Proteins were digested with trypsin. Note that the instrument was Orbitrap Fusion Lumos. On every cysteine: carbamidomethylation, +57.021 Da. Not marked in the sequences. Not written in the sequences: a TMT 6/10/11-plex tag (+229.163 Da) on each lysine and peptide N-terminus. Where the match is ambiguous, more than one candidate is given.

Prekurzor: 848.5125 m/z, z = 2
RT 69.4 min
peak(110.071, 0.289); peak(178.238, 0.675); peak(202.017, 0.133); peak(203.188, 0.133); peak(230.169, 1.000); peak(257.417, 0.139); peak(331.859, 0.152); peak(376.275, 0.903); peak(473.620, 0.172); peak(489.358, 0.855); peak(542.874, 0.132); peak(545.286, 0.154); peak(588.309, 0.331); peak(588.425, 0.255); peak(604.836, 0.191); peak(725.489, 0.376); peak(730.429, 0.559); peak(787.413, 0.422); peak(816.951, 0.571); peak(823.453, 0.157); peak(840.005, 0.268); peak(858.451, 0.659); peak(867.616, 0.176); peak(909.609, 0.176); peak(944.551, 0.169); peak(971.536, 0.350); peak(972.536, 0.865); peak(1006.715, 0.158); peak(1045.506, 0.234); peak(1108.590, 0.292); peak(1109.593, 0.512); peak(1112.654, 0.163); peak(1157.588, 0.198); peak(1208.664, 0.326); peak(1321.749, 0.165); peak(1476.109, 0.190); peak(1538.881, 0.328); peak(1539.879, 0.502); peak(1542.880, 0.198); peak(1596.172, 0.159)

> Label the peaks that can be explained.
376.275: y1 +K, 489.358: y2 +I, 588.425: y3 +V, 725.489: y4 +H, 909.609: y6 +AI, 545.286: b4, 787.413: b6 +LE, 858.451: b7 +A, 971.536: b8 +I, 1108.590: b9 +H, 840.005: prec-17^2, 110.071: immonium H, 230.169: cleaved tag

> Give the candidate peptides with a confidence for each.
{"GSGNLEAIHVIK": 0.99}

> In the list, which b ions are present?
b4, b6, b7, b8 and b9.